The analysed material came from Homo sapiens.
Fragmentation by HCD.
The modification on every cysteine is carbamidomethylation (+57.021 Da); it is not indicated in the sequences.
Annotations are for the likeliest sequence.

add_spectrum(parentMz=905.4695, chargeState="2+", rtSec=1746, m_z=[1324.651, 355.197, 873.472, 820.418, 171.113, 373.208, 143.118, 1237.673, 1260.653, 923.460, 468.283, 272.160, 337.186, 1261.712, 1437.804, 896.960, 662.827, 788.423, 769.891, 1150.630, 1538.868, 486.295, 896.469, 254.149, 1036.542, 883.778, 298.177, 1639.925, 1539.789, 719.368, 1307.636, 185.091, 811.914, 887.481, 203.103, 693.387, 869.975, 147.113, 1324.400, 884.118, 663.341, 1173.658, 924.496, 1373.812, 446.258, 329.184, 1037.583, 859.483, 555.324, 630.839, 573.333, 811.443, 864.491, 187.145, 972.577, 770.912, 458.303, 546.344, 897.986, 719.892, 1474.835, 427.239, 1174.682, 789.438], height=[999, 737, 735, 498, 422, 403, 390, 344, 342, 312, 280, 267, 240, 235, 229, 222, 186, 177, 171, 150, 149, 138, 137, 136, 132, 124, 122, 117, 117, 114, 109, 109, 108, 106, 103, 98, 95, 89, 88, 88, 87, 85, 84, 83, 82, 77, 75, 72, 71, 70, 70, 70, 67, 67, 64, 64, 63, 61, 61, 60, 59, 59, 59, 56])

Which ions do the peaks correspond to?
[(147.11, "y1"), (923.46, "y8"), (1036.54, "y9"), (1324.65, "y12"), (662.83, "y12++"), (719.37, "y13++"), (769.89, "y14++"), (820.42, "y15++"), (171.11, "b2"), (272.16, "b3"), (373.21, "b4"), (486.30, "b5"), (887.48, "b9"), (1260.65, "y12-CH4SO"), (1307.64, "y12-NH3"), (788.42, "y15-CH4SO++"), (811.91, "y15-NH3++"), (254.15, "b3-H2O"), (355.20, "b4-H2O"), (468.28, "b5-H2O"), (143.12, "a2"), (859.48, "a9"), (873.47, "p-CH4SO++"), (896.47, "p-H2O++"), (896.96, "p-NH3++"), (185.09, "internal-TT-H2O"), (203.10, "internal-TT"), (329.18, "internal-NLT")]

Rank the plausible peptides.
AVTTISSNLTEM(ox)SRGVK
Estimated probability: 0.99
Next best: -

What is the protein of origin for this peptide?
Talin-1 (TLN1, Q9Y490), residues 576 to 592.